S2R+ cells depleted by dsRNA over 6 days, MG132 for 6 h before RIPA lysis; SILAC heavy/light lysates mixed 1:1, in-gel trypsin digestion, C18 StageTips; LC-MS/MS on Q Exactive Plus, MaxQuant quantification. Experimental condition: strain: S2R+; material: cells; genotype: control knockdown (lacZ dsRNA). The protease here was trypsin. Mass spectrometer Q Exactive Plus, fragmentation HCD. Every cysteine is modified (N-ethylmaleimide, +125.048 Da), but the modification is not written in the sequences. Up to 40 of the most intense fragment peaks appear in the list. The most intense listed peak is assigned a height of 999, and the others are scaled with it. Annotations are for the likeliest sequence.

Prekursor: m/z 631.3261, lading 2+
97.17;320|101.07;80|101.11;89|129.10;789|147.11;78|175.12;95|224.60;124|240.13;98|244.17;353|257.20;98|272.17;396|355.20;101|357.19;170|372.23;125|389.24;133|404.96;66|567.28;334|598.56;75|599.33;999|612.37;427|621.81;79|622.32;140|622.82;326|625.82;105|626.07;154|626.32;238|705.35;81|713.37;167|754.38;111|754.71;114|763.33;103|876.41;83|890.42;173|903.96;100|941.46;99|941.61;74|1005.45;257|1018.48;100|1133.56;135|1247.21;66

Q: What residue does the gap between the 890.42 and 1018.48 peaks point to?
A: The gap comes to 128.06. The residue that fits is glutamine (Q), residue mass 128.06.

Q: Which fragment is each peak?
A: 147.11 y1 +K, 244.17 y2 +P, 372.23 y3 +Q, 763.33 y6 +EM(+15.99)D, 876.41 y7 +L, 1005.45 y8 +E, 1133.56 y9 +K, 567.28 y9^2, 257.20 b2 +KK, 890.42 b7, 1018.48 b8 +Q, 129.10 y1-H2O, 355.20 y3-NH3, 941.46 y8-CH4SO, 101.11 a1, 599.33 p-CH4SO^2, 622.32 p-H2O^2, 622.82 p-NH3^2, 101.07 imm Q

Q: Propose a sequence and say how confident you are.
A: KKELEM(+15.99)DQPK, probability 99%

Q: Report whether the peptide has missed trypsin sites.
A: The peptide has 2, after K1 and K2.

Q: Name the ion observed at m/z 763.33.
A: What appears at m/z 763.33 is y6, namely the last 6 residues (EMDQPK), charge 1+.

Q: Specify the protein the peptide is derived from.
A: Intermembrane lipid transfer protein Vps13 (Vps13, A1Z713), residues 123 to 132.

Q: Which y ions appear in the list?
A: y1, y2, y3, y6, y7, y8 and y9.